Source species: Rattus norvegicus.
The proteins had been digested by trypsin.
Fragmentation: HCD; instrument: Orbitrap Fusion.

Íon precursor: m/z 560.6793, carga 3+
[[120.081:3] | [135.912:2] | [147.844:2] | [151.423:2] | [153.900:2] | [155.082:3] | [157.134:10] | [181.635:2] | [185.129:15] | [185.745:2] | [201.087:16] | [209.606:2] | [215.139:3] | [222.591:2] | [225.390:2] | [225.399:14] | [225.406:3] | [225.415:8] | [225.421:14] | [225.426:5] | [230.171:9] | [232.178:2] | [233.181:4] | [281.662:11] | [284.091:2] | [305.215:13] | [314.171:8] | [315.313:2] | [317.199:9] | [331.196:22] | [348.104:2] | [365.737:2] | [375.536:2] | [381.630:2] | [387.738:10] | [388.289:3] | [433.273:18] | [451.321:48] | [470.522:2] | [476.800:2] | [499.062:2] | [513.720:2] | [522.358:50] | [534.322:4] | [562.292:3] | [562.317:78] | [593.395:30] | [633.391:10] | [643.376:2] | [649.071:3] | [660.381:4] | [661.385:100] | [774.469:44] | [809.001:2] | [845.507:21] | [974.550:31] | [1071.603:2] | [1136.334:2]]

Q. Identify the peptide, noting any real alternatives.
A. [TMTpro]-QEVLAELAAK[TMTpro]
Estimated confidence: confident
Next best: none in contention

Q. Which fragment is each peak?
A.
  451.32 y1
  522.36 y2
  593.40 y3
  433.27 b1
  562.32 b2
  661.39 b3
  774.47 b4
  845.51 b5
  974.55 b6
  643.38 b3-H2O
  534.32 a2
  633.39 a3
  157.13 internal-LA-CO
  185.13 internal-LA
  201.09 internal-AE
  314.17 internal-LAE
  305.22 cleaved tag

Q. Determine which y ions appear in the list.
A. y1, y2 and y3.

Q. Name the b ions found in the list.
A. b1, b2, b3, b4, b5 and b6.

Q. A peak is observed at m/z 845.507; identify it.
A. The signal at m/z 845.507 is annotated b5: the first 5 residues (QEVLA), charge 1+.

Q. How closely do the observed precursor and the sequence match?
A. That is an error of +2.7 ppm, since the calculated m/z is 560.6778.